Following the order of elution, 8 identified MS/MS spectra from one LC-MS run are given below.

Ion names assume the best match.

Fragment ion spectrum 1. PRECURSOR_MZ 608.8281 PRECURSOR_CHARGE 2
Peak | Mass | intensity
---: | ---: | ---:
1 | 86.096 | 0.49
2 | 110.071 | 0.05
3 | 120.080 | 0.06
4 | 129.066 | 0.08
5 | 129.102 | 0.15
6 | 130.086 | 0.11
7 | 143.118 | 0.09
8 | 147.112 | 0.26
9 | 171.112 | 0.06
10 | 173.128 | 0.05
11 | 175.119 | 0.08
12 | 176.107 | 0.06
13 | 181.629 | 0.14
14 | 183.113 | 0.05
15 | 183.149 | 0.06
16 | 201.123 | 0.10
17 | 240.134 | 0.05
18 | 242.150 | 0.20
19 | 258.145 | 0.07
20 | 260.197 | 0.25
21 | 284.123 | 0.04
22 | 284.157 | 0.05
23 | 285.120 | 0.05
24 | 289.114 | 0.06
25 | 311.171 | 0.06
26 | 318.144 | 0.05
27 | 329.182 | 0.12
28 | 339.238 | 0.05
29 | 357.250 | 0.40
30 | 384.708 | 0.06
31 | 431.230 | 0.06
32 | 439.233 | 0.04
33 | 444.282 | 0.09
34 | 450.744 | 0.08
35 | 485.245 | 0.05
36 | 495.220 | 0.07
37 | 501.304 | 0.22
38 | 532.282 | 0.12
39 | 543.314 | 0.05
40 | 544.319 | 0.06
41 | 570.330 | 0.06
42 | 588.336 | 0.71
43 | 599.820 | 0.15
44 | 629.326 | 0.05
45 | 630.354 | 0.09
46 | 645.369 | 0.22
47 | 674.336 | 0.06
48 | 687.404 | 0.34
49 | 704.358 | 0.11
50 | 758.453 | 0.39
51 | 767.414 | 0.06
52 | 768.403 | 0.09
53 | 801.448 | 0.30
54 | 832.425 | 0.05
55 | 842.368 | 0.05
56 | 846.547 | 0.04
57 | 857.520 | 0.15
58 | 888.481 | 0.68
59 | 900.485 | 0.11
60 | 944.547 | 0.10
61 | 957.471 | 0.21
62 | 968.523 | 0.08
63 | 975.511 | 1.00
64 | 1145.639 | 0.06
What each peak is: y1 at 147.112 | y2 at 260.197 | y3 at 357.250 | y4 at 444.282 | y5 at 501.304 | y6 at 588.336 | y7 at 687.404 | y8 at 801.448 | y9 at 888.481 | y10 at 975.511 | b2 at 129.066 | b3 at 242.150 | b4 at 329.182 | b7 at 629.326 | b11 at 957.471 | y1-H2O at 129.102 | y1-NH3 at 130.086 | y3-H2O at 339.238 | y6-H2O at 570.330 | b4-H2O at 311.171 | prec-H2O²⁺ at 599.820 | int GL-CO at 143.118 | int GL at 171.112 | int LS-CO at 173.128 | int LS-H2O at 183.113 | int LS at 201.123 | int GLS-H2O at 240.134 | int GLS at 258.145 | int SSN at 289.114 | imm L/I at 86.096
Best hit: AGLSSNVSGSPIK 0.99
Formula: C51H89N15O19; Error: -3.5 ppm; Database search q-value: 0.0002; Measured neutral mass: 1215.642 Da

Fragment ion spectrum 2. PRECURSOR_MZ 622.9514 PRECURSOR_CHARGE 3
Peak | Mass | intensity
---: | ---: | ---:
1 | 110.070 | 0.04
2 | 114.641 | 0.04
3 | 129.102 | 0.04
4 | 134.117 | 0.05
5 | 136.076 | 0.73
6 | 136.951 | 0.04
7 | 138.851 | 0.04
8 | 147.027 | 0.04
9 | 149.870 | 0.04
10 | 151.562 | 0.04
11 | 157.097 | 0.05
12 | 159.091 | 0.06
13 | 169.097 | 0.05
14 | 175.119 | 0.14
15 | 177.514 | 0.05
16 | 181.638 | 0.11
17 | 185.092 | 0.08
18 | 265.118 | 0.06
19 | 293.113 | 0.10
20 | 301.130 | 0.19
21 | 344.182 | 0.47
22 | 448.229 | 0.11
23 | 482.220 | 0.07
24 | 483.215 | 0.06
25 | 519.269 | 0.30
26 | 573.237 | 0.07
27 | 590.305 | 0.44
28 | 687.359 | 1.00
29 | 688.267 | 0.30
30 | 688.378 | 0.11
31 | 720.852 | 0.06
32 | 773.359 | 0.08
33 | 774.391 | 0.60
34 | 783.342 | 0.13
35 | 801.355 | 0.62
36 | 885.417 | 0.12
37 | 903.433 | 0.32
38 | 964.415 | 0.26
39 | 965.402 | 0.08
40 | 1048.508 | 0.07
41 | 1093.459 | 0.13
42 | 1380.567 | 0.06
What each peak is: y1 at 175.119 | y3 at 448.229 | y4 at 519.269 | y5 at 590.305 | y6 at 687.359 | y6²⁺ at 344.182 | y7 at 774.391 | y8 at 903.433 | b2 at 301.130 | b5 at 573.237 | b6 at 688.267 | b7 at 801.355 | b8 at 964.415 | b9 at 1093.459 | y8-H2O at 885.417 | b7-H2O at 783.342 | a7 at 773.359 | int SP-CO at 157.097 | int PA at 169.097 | int SP at 185.092 | int YE-CO at 265.118 | int YE at 293.113 | imm H at 110.070 | imm Y at 136.076 | imm W at 159.091
Best hit: YHSNADLYESPAASWR 0.99
Formula: C83H115N23O27; Error: -0.5 ppm; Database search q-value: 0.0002; Measured neutral mass: 1865.832 Da

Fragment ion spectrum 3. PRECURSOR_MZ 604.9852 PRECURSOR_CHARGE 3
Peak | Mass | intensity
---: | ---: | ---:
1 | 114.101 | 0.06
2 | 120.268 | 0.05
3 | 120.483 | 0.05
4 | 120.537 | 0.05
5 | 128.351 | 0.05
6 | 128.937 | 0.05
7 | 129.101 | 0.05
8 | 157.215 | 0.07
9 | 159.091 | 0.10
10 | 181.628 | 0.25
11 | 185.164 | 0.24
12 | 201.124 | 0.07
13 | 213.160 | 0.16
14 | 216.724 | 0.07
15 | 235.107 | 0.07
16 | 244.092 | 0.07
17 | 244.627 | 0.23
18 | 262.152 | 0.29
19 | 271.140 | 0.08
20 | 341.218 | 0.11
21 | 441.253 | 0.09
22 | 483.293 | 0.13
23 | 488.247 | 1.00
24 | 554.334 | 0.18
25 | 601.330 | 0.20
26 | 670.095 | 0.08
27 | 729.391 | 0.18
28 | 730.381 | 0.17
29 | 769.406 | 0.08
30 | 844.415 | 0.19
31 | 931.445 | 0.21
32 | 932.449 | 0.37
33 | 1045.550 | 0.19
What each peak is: y2 at 262.152 | y4 at 488.247 | y4²⁺ at 244.627 | y5 at 601.330 | y6 at 729.391 | y7 at 844.415 | y8 at 931.445 | b2 at 213.160 | b3 at 341.218 | b5 at 483.293 | b6 at 554.334 | a2 at 185.164 | int LS at 201.124 | int DQ at 244.092 | int QAA at 271.140
Best hit: LVQAAASQLSDQLPESR 0.99
Formula: C76H129N23O28; Error: -2.2 ppm; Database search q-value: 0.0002; Measured neutral mass: 1811.934 Da

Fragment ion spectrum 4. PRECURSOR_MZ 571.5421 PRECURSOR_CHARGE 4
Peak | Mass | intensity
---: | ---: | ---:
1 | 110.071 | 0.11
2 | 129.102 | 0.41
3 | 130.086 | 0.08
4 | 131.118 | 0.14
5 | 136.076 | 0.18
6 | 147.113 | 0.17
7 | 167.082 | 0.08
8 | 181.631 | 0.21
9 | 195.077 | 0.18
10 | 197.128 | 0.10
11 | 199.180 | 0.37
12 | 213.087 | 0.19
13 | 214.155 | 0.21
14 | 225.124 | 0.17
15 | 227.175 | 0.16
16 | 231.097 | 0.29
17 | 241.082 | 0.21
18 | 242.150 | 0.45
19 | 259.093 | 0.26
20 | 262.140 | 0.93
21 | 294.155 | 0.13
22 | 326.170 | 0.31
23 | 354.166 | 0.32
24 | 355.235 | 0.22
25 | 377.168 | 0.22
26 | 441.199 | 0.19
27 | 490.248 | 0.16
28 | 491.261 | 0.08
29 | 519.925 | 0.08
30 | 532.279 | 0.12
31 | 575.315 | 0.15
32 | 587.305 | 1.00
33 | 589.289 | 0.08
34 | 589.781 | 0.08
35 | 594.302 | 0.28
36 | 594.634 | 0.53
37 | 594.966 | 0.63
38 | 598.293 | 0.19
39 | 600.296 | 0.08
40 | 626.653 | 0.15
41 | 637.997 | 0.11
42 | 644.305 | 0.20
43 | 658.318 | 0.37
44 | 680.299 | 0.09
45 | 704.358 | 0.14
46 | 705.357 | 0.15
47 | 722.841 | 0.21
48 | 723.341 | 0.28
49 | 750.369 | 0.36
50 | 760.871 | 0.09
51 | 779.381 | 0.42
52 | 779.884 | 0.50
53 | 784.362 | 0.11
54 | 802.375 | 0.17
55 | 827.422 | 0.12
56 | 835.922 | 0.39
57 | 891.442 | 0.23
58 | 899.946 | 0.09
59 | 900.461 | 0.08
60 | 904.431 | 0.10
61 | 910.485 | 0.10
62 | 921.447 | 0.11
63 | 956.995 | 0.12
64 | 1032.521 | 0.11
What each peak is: y1 at 147.113 | y2 at 262.140 | y3 at 377.168 | y4 at 490.248 | y5 at 587.305 | y5²⁺ at 294.155 | y6 at 750.369 | y9²⁺ at 532.279 | y10²⁺ at 589.781 | y11²⁺ at 658.318 | y12²⁺ at 722.841 | y13²⁺ at 779.381 | y13³⁺ at 519.925 | y14²⁺ at 835.922 | y15²⁺ at 899.946 | y15³⁺ at 600.296 | y16³⁺ at 637.997 | b2 at 259.093 | y1-H2O at 129.102 | y1-NH3 at 130.086 | y14-NH3²⁺ at 827.422 | y15-NH3²⁺ at 891.442 | b2-H2O at 241.082 | b3-H2O at 354.166 | a2 at 231.097 | int LL-CO at 199.180 | int LQ-CO at 214.155 | int LL at 227.175 | int LQ at 242.150 | int PLD at 326.170 | int LLQ at 355.235 | int PLDD at 441.199 | imm H at 110.071 | imm Y at 136.076 | y12²⁺ M+1 at 723.341 | y13²⁺ M+1 at 779.884
Best hit: EELLQLLEHDNAKYPLDDK 0.99
Formula: C101H159N25O35; Error: -1.6 ppm; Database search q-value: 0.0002; Measured neutral mass: 2282.139 Da

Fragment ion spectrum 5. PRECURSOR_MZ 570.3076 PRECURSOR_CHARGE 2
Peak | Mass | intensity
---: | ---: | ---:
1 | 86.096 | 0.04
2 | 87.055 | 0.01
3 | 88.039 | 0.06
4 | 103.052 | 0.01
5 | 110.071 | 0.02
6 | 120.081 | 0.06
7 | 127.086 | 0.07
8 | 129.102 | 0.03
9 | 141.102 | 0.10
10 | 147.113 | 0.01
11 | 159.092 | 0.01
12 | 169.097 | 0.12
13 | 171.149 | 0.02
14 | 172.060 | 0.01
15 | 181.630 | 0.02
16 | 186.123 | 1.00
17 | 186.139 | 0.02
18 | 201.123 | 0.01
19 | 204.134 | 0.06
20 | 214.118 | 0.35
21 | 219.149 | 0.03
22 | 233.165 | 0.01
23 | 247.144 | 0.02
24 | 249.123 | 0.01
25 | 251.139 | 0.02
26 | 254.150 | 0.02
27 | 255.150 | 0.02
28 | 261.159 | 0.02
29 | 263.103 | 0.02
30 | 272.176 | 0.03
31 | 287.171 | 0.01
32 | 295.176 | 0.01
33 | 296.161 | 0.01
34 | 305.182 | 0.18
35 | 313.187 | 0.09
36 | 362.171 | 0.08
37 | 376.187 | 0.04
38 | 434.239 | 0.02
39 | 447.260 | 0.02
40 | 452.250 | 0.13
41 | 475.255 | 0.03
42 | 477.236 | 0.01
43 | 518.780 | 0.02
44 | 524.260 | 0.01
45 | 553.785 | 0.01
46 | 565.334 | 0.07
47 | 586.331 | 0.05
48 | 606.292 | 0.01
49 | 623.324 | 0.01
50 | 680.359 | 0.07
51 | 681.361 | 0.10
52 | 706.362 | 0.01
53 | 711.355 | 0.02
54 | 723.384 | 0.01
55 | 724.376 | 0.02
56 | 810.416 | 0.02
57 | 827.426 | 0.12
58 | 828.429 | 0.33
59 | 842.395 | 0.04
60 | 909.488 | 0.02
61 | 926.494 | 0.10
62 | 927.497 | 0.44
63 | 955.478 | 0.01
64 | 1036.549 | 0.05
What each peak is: y1 at 147.113 | y2 at 204.134 | y3 at 305.182 | y4 at 452.250 | y5 at 565.334 | y6 at 680.359 | y7 at 827.426 | y8 at 926.494 | b2 at 214.118 | b3 at 313.187 | y1-H2O at 129.102 | y3-H2O at 287.171 | y4-H2O at 434.239 | b3-H2O at 295.176 | b3-NH3 at 296.161 | a1 at 87.055 | a2 at 186.123 | int VF-CO at 219.149 | int IF-CO at 233.165 | int VF at 247.144 | int FT at 249.123 | int IF at 261.159 | int FD at 263.103 | int VFD at 362.171 | int FDI at 376.187 | int VFDI at 475.255 | int DIFT at 477.236 | imm L/I at 86.096 | imm D at 88.039 | imm F at 120.081
Best hit: NVVFDIFTGK 0.99
Formula: C54H82N12O15; Error: -1.4 ppm; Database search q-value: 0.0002; Measured neutral mass: 1138.601 Da

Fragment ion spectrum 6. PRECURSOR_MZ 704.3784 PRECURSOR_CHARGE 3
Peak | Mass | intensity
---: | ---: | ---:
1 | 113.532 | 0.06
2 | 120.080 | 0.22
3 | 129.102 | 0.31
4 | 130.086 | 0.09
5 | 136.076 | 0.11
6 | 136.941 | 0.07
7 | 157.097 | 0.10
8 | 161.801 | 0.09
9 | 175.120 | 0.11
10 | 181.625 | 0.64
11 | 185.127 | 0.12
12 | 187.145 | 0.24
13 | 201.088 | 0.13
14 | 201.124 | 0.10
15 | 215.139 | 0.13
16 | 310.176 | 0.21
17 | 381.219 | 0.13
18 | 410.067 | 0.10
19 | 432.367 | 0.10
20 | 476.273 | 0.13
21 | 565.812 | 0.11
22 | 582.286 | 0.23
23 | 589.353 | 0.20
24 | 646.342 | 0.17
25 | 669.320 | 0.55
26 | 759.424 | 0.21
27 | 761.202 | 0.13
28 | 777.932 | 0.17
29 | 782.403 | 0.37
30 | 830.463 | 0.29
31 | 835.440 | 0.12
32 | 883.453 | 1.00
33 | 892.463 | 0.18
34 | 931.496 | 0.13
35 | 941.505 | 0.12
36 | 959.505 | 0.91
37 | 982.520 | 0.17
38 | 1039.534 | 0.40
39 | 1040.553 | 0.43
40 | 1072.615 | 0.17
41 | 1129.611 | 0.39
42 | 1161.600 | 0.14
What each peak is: y2 at 310.176 | y5 at 582.286 | y6 at 669.320 | y7 at 782.403 | y8 at 883.453 | y9 at 982.520 | y10 at 1039.534 | b6 at 646.342 | b7 at 759.424 | b8 at 830.463 | b9 at 959.505 | b11 at 1129.611 | y1-H2O at 129.102 | y1-NH3 at 130.086 | int GV at 157.097 | int LA at 185.127 | int TL-CO at 187.145 | int AE at 201.088 | int VT at 201.124 | int TL at 215.139 | imm Y at 136.076
Best hit: KSVETTLAELGVTLSNSAYK 0.99
Formula: C92H155N23O33; Error: -1.1 ppm; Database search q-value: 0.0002; Measured neutral mass: 2110.113 Da

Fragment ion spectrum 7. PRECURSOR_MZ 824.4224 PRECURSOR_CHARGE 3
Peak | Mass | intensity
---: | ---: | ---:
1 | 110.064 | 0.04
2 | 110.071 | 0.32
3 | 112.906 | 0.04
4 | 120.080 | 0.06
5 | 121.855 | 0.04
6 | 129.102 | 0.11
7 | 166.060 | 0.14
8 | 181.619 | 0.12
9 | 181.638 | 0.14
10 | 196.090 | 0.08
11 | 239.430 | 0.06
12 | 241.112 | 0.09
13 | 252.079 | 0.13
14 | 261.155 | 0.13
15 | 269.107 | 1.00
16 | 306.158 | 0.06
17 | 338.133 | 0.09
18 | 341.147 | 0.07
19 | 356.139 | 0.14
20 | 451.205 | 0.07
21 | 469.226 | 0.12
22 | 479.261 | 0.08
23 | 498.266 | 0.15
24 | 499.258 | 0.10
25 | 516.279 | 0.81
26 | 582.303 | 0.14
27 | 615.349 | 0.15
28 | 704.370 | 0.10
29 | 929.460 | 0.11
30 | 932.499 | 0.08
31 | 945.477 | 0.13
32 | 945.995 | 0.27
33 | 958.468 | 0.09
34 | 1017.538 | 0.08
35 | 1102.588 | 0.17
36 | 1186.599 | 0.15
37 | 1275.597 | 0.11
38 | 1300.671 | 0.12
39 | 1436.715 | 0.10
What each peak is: y2 at 261.155 | y5 at 516.279 | y6 at 615.349 | y9 at 958.468 | y11 at 1186.599 | y13 at 1436.715 | y17²⁺ at 945.477 | b2 at 269.107 | b3 at 356.139 | b4 at 469.226 | b5 at 582.303 | y1-H2O at 129.102 | y5-H2O at 498.266 | y5-NH3 at 499.258 | b3-H2O at 338.133 | b4-H2O at 451.205 | b9-H2O at 1017.538 | a2 at 241.112 | int PDQ at 341.147 | int HILD at 479.261 | int PDQLHI at 704.370 | imm H at 110.071
Best hit: MHSLLPDQLHILDIDDVPGTNK 0.90
Formula: C108H175N29O35S; Error: -2.9 ppm; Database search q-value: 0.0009; Organism: Arabidopsis thaliana; Measured neutral mass: 2470.245 Da

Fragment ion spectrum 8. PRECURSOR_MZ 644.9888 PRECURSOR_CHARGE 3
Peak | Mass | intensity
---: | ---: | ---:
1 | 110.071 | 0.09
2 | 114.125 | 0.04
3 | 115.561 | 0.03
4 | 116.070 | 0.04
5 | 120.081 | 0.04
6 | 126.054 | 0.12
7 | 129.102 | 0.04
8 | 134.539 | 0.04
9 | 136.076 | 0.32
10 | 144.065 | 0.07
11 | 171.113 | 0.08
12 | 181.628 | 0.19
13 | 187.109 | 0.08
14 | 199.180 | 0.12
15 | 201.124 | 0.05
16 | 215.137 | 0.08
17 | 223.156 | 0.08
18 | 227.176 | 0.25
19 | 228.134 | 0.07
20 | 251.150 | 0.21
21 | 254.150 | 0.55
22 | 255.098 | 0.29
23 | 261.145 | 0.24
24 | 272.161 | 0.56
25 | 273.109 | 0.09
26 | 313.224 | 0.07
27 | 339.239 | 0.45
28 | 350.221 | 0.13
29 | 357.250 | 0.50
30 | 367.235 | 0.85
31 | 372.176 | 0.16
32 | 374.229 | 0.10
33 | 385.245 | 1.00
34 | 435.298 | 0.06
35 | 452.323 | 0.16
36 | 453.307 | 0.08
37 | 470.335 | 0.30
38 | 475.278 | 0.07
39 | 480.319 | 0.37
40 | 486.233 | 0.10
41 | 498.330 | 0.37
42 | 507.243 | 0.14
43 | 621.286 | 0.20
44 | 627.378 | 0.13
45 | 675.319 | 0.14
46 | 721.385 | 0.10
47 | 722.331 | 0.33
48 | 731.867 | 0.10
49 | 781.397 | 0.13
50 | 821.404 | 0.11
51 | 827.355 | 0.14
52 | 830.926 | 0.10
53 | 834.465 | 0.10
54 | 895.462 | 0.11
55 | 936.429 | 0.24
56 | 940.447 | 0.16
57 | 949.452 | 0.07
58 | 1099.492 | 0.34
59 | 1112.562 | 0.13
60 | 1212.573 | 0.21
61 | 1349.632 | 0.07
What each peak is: y5 at 507.243 | y6 at 621.286 | y7 at 722.331 | y8 at 821.404 | y9 at 936.429 | y10 at 1099.492 | y11 at 1212.573 | y12 at 1349.632 | y12²⁺ at 675.319 | y13²⁺ at 731.867 | y14²⁺ at 781.397 | y15²⁺ at 830.926 | y16²⁺ at 895.462 | b1 at 144.065 | b2 at 273.109 | b3 at 372.176 | b6 at 721.385 | b7 at 834.465 | b9 at 1112.562 | y1-H2O at 129.102 | b2-H2O at 255.098 | a1 at 116.070 | int VLH at 350.221 | imm H at 110.071 | imm Y at 136.076
Best hit: [Acetyl]-TEVVLHIYDVTNSGSEK 0.99
Formula: C84H133N21O31; Error: -1.6 ppm; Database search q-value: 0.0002; Measured neutral mass: 1931.945 Da

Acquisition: Sampled organism(s): Arabidopsis thaliana. Conditions of this sample: genotype: DCS3 overexpression (HA tag); treatment: immunoprecipitation bait DCS3 (HA tag). The proteins had been digested by trypsin. These are HCD spectra acquired on Orbitrap Fusion.